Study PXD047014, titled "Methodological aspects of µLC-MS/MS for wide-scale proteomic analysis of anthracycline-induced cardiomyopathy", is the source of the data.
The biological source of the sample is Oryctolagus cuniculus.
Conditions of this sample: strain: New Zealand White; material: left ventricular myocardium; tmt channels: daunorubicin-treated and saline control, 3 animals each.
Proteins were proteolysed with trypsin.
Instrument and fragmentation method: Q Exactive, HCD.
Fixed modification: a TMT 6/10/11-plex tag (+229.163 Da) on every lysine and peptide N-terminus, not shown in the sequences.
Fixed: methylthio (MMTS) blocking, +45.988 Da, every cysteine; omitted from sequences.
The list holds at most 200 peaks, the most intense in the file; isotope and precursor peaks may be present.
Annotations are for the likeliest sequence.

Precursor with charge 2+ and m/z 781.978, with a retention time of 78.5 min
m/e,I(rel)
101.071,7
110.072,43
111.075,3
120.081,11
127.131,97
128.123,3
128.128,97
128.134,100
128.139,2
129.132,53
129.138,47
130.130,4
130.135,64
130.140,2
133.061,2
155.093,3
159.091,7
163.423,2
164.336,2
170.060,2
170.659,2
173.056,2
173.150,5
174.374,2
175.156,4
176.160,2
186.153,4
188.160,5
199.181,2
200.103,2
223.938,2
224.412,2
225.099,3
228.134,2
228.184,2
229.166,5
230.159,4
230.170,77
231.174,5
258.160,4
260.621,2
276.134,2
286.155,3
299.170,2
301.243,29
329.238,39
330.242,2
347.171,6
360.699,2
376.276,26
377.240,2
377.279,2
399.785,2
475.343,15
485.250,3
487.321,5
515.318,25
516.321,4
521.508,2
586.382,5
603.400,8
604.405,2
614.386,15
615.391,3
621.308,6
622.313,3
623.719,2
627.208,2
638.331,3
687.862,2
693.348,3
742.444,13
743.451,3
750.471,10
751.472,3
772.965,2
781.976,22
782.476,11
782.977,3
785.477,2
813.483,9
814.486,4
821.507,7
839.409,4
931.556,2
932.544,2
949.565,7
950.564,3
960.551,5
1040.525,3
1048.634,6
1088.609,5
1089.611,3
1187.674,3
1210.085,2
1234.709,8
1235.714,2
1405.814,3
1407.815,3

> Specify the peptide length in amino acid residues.
Length: 9 residues.

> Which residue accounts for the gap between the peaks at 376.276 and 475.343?
Observed difference: 99.067. Matching residue: valine (V). Residue mass: 99.068.

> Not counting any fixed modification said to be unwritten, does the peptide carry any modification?
None.

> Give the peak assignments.
376.276 y1; 475.343 y2; 603.400 y3; 750.471 y4; 821.507 y5; 949.565 y6; 1048.634 y7; 1234.709 y8; 329.238 b1; 515.318 b2; 614.386 b3; 742.444 b4; 813.483 b5; 960.551 b6; 1088.609 b7; 1187.674 b8; 932.544 y6-NH3; 301.243 a1; 487.321 a2; 772.965 precursor-H2O^2+; 781.976 precursor^2+; 200.103 int QA; 228.134 int VQ; 258.160 int WV-CO; 276.134 int FQ; 286.155 int WV; 299.170 int VQA; 347.171 int QAF; 485.250 int WVQA; 101.071 imm Q; 120.081 imm F; 159.091 imm W; 230.170 whole tag; 127.131 tag reporter; 128.123 tag reporter; 128.128 tag reporter; 128.134 tag reporter; 128.139 tag reporter; 129.132 tag reporter; 129.138 tag reporter; 130.130 tag reporter; 130.135 tag reporter; 130.140 tag reporter; 231.174 whole tag iso1; 330.242 b1 iso1; 377.279 y1 iso1; 516.321 b2 iso1; 604.405 y3 iso1; 615.391 b3 iso1; 743.451 b4 iso1; 751.472 y4 iso1; 782.476 precursor^2+ iso1; 782.977 precursor^2+ iso2; 814.486 b5 iso1; 950.564 y6 iso1; 1089.611 b7 iso1; 1235.714 y8 iso1

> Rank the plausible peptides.
VWVQAFQVK
Estimated confidence: secure, 99%

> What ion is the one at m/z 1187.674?
The ion observed at m/z 1187.674 is b8. It represents the first 8 residues (VWVQAFQV), charge 1+.

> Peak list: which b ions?
b1, b2, b3, b4, b5, b6, b7 and b8.

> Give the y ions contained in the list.
y1, y2, y3, y4, y5, y6, y7 and y8.